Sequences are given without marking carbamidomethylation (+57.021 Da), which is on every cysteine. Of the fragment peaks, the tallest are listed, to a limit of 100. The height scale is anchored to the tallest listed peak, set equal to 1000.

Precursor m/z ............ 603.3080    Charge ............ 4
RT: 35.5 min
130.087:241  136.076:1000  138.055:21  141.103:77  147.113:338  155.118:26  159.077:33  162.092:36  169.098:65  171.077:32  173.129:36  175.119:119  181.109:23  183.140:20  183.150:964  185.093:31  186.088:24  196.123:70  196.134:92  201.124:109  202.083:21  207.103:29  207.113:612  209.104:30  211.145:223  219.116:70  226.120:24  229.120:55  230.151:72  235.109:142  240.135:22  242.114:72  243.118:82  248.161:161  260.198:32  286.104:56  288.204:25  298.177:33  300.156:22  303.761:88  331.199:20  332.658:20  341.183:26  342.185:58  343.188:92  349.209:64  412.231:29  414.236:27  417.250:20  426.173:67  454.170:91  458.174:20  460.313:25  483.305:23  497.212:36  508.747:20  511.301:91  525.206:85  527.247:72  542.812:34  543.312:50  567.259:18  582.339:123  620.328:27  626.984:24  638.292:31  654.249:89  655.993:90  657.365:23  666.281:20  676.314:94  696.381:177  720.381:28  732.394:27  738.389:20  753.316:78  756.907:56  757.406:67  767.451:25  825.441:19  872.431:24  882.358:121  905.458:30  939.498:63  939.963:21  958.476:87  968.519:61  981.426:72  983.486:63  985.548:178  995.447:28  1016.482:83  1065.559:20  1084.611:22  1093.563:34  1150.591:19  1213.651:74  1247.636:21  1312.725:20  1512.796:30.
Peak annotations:
mz,ion
130.087,y1-NH3
136.076,Y immonium
141.103,int AP-CO
147.113,y1
169.098,int AP
173.129,int IS-CO
181.109,int HA-CO
183.150,int PI-CO
185.093,int SP
201.124,int IS
202.083,int SGG
207.113,a2
209.104,int HA
211.145,int PI
226.120,int PQ
229.120,int EV
230.151,y2-H2O
235.109,b2
248.161,y2
298.177,int PIS
300.156,int AEV
331.199,y3-H2O
349.209,y3
527.247,int PISGGD
542.812,y10++
626.984,y18+++
655.993,y19+++
732.394,y7
756.907,y14++
757.406,y14++ isotope
825.441,y15++
939.963,y18++
968.519,y9-NH3
983.486,y19++
985.548,y9
1084.611,y10
1213.651,y11
1312.725,y12
1512.796,y14
Ranking: {"YAPISGGDHAEVEVPRSPQATTK": 0.99}
Modifications: none
Chemical formula: C104H164N30O36
Calculated monoisotopic mass: 2409.1925 Da
Mass error: +4.3 ppm
Share of listed intensity explained: 63%
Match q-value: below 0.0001
From protein: Tenascin (TNC, A0A3Q2HD92)
Residues: 927-949
Organism: Equus caballus
Neutral mass: 2409.203 Da
Residues the ladder does not order: Y1-A2, P3-I4, G6-D8, A10-E11, P15-R16, S17-A20

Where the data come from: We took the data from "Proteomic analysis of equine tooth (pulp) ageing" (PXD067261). The sample was sourced from Equus caballus. The sample: material: dental pulp of cheek tooth; extract: guanidine hydrochloride extract. Enzyme used for proteolysis: trypsin. Acquisition was done on Q Exactive HF.